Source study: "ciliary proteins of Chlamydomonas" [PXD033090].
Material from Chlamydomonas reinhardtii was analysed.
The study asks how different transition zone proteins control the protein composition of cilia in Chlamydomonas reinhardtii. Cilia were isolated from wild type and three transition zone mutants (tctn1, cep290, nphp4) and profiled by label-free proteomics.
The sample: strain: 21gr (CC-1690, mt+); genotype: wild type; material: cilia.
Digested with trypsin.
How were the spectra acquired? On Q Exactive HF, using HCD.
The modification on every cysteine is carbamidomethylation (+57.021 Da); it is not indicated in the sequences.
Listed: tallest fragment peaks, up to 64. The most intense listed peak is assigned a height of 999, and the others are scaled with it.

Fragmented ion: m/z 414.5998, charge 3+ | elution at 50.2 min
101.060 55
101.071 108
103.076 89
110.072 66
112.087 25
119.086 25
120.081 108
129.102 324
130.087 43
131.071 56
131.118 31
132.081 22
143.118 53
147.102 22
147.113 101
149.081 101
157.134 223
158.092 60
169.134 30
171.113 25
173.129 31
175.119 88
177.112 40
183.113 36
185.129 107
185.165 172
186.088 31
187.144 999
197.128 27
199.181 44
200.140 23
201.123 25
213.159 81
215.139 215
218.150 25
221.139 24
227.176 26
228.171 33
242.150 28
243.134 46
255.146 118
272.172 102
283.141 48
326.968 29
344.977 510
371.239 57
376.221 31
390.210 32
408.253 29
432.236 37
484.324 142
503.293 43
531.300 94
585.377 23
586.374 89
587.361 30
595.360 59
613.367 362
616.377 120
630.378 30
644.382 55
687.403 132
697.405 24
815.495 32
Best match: TLIVKPTIASAK
Estimated probability: 90%
Modified residues: none
Calculated monoisotopic mass: 1240.7755 Da
Mass error: +1.7 ppm
Backbone bonds with an ion: 6 of 11
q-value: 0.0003
Neutral mass: 1240.778 Da
Order not fixed by the main ion series: T1-L2, I3-V4, P6-I8, A9-S10
Peaks accounted for:
101.060 55 n/a
101.071 108 n/a
103.076 89 n/a
110.072 66 n/a
112.087 25 n/a
119.086 25 n/a
120.081 108 n/a
129.102 324 y1-H2O
130.087 43 y1-NH3
131.071 56 n/a
131.118 31 n/a
132.081 22 n/a
143.118 53 n/a
147.102 22 n/a
147.113 101 y1
149.081 101 n/a
157.134 223 n/a
158.092 60 n/a
169.134 30 n/a
171.113 25 n/a
173.129 31 n/a
175.119 88 n/a
177.112 40 n/a
183.113 36 n/a
185.129 107 n/a
185.165 172 n/a
186.088 31 n/a
187.144 999 a2
197.128 27 b2-H2O
199.181 44 n/a
200.140 23 y2-H2O
201.123 25 y2-NH3
213.159 81 n/a
215.139 215 b2
218.150 25 y2
221.139 24 n/a
227.176 26 n/a
228.171 33 n/a
242.150 28 n/a
243.134 46 n/a
255.146 118 n/a
272.172 102 n/a
283.141 48 n/a
326.968 29 n/a
344.977 510 n/a
371.239 57 n/a
376.221 31 y4
390.210 32 n/a
408.253 29 y8++
432.236 37 n/a
484.324 142 n/a
503.293 43 n/a
531.300 94 n/a
585.377 23 n/a
586.374 89 n/a
587.361 30 n/a
595.360 59 n/a
613.367 362 n/a
616.377 120 n/a
630.378 30 n/a
644.382 55 n/a
687.403 132 y7
697.405 24 n/a
815.495 32 y8